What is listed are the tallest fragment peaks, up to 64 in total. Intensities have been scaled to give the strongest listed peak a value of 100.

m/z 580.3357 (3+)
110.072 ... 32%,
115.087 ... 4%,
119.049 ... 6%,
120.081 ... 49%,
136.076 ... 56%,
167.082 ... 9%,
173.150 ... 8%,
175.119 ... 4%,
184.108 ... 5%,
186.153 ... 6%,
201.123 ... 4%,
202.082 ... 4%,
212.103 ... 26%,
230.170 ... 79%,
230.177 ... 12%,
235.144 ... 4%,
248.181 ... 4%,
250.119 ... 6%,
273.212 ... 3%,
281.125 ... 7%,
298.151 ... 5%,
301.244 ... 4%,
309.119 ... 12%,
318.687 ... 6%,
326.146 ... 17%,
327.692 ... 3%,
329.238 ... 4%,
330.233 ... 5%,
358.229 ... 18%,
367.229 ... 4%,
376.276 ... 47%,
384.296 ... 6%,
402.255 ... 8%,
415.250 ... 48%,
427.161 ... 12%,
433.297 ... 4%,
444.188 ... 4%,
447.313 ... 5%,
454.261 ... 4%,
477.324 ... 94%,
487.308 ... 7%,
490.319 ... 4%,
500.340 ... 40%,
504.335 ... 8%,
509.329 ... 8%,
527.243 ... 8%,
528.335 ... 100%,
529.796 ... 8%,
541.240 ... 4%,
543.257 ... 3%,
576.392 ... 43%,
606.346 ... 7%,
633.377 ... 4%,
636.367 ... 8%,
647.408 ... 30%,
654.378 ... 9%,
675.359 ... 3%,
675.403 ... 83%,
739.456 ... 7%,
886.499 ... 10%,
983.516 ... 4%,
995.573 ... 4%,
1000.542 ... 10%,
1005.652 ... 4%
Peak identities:
376.276	y1
477.324	y2
576.392	y3
739.456	y4
358.229	b1
415.250	b2
528.335	b3
675.403	b4
886.499	b6
1000.542	b7
983.516	b7-NH3
330.233	a1
500.340	a3
647.408	a4
184.108	int. PN-CO
201.123	int. VT
212.103	int. PN
326.146	int. PNN
120.081	imm. F
136.076	imm. Y
230.170	intact tag
Peptide call: [TMT6plex]-QGLFPNNYVTK[TMT6plex] [high]
Calculated mass: 1737.9820 Da | Precursor error: +1.9 ppm | Order not shown by the fragments: P5-N6

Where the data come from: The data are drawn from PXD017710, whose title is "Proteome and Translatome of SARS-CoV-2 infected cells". Species sampled: Homo sapiens. Sample details: run type: fraction series; material: cells; fraction: 7. For digestion, trypsin was used. Acquisition: HCD on Q Exactive HF.